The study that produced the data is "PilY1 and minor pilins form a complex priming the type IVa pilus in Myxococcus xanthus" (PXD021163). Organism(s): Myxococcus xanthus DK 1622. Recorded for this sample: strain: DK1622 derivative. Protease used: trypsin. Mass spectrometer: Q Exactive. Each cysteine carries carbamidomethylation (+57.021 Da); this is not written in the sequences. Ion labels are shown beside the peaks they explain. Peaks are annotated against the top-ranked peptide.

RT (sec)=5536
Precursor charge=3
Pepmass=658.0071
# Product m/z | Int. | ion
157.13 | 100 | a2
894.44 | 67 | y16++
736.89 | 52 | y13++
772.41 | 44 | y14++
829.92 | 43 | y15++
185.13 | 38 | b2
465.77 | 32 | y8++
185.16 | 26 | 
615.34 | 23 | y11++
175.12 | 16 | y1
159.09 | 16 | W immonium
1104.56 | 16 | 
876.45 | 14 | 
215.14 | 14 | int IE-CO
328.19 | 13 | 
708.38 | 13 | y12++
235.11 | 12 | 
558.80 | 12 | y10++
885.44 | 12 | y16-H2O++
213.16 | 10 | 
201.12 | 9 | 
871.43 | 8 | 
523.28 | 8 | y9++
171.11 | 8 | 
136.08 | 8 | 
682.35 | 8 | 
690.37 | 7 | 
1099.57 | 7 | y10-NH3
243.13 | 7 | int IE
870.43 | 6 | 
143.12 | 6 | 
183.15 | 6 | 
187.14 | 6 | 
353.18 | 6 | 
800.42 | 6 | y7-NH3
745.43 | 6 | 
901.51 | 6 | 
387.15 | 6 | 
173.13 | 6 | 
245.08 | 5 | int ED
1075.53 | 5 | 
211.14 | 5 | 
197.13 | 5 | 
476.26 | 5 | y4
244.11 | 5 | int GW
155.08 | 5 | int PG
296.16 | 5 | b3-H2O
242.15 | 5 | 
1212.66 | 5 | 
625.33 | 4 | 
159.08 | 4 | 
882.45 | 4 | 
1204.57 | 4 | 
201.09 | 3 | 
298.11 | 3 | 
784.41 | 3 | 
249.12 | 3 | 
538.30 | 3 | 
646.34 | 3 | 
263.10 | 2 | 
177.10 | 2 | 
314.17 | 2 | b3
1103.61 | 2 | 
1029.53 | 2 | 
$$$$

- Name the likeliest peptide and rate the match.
  AIEDAGWLADIANRFPGR (prob. 99%)